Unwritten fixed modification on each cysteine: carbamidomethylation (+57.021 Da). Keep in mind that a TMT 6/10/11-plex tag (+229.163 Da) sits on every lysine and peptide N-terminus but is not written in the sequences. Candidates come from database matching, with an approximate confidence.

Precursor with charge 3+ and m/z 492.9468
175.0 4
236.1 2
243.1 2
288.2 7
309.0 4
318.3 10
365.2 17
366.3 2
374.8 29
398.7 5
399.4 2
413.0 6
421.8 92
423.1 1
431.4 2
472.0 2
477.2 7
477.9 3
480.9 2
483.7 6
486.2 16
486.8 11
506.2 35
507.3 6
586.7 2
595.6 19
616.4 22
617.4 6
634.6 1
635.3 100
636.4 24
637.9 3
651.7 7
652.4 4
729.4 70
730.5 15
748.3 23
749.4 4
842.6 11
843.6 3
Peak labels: 175.0 y1 +R, 288.2 y2 +I, 506.2 y3 +W[Dioxidation], 635.3 y4 +E, 318.3 y4(2+), 748.3 y5 +L, 374.8 y5(2+), 616.4 b4, 729.4 b5 +L, 365.2 b5(2+), 842.6 b6 +L, 421.8 b6(2+), 486.2 b7(2+) +E, 595.6 b8(2+) +W[Dioxidation], 507.3 y3 iso1, 636.4 y4 iso1, 730.5 b5 iso1, 749.4 y5 iso1, 843.6 b6 iso1
Possible sequences:
- LASDLLEW[Dioxidation]IR (90%)
PTMs: dioxidation on W8 | Error: -0.1 ppm | Share of listed intensity explained: 86% | Bonds covered: 6 of 9 | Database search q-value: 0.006

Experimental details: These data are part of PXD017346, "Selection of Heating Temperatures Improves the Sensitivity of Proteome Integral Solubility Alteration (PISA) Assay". organism=Homo sapiens. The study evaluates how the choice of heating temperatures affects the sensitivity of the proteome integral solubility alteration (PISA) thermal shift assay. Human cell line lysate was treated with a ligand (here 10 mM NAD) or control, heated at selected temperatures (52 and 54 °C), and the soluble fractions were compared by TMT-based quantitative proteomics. Sample details: material: cell line lysate. Digest: trypsin. The fragmentation method was CID, and the measurements were made on Orbitrap Fusion. Fragments were measured at unit resolution, so match them within 0.5 m/z.